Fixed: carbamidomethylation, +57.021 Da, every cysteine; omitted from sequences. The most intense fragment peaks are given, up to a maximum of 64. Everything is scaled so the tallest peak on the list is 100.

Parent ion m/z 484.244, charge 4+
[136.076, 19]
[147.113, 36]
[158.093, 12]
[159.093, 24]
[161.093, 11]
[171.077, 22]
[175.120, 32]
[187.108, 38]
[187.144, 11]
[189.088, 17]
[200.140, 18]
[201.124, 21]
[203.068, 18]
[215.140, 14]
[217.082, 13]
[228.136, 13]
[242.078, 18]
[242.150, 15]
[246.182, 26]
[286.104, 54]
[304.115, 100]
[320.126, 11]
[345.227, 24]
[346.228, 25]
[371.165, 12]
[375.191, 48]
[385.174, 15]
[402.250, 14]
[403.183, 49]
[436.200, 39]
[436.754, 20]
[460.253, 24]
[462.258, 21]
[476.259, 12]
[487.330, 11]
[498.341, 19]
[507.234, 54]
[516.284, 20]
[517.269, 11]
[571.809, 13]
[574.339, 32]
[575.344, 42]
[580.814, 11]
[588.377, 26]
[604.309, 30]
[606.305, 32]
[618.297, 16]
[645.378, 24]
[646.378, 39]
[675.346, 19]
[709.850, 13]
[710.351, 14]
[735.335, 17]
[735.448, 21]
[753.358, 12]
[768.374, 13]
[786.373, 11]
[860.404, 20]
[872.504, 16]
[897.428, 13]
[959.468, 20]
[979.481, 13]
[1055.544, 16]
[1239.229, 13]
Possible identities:
1. TSDVIGSDEGTHFTLQVK (99%)
Modifications: none; Formula: C83H132N22O31; Monoisotopic mass: 1932.9429 Da; Share of listed intensity explained: 34%; Observed mass: 1932.947 Da; Order taken from the database: T1-S2, G6-T11, L15-Q16
Fragment assignments:
y1 +K 147.113
y2 +V 246.182
y4 +LQ 487.330
y5 +T 588.377
y6 +F 735.448
y7 +H 872.504
y7²⁺ 436.754
y13²⁺ 709.850
b2 +TS 189.088
b3 +D 304.115
b4 +V 403.183
b2-H2O 171.077
b3-H2O 286.104
b4-H2O 385.174
a2 161.093
a4 375.191
y13²⁺ isotope 710.351

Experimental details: Conditions of this sample: organism: Arabidopsis thaliana; strain: Columbia; material: submerged culture medium; genotype: wild type; medium: B5 liquid medium with 1% sucrose; extract: Lys-C/trypsin digest. The digesting enzyme was trypsin. Mass spectrometer Q Exactive, fragmentation HCD.